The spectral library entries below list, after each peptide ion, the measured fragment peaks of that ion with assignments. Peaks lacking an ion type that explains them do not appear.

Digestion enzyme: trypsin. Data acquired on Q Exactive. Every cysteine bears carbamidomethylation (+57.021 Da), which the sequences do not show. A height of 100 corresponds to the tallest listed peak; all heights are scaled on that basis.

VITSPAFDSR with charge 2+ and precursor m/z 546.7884
	175.118 = 6 [y1]
	185.164 = 81 [a2]
	213.158 = 37 [b2]
	215.137 = 1 [internal IT]
	262.150 = 100 [y2]
	314.206 = 3 [b3]
	346.669 = 21 [y6++]
	377.177 = 5 [y3]
	524.241 = 3 [y4]
	595.280 = 3 [y5]
	692.332 = 38 [y6]
	779.366 = 12 [y7]
	880.412 = 78 [y8]
Est. probability: 0.99

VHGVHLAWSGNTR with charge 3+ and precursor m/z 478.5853
	159.091 = 48 [immonium W]
	175.118 = 62 [y1]
	237.133 = 34 [b2]
	265.644 = 21 [b5++]
	294.155 = 45 [b3]
	322.186 = 24 [b6++]
	393.221 = 6 [b4]
	431.213 = 20 [internal HGVH]
	447.228 = 33 [y4]
	530.282 = 66 [b5]
	534.260 = 100 [y5]
	720.339 = 97 [y6]
	791.376 = 77 [y7]
	904.462 = 13 [y8]
Est. probability: 0.99

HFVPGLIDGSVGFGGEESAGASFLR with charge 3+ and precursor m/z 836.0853
	175.118 = 57 [y1]
	285.132 = 34 [b2]
	366.190 = 58 [b3-H2O]
	384.200 = 58 [b3]
	522.300 = 33 [y4]
	650.357 = 100 [y6]
	721.394 = 51 [y7]
	764.440 = 59 [b7]
	808.425 = 80 [y8]
	937.471 = 49 [y9]
	1005.511 = 19 [b10-H2O]
	1123.533 = 17 [y11]
	1179.601 = 18 [b12]
	1180.546 = 90 [y12]
	1384.642 = 64 [y14]
Est. probability: 0.99

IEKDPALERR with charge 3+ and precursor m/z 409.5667
	175.119 = 8 [y1]
	215.139 = 13 [a2]
	243.133 = 2 [b2]
	331.219 = 4 [y2]
	371.221 = 100 [y6++]
	373.171 = 2 [internal EKD]
	428.734 = 5 [y7++]
	486.254 = 2 [b4]
	492.782 = 17 [y8++]
	548.298 = 4 [y9-H2O++]
	557.303 = 23 [y9++]
	741.438 = 2 [y6]
Est. probability: 0.99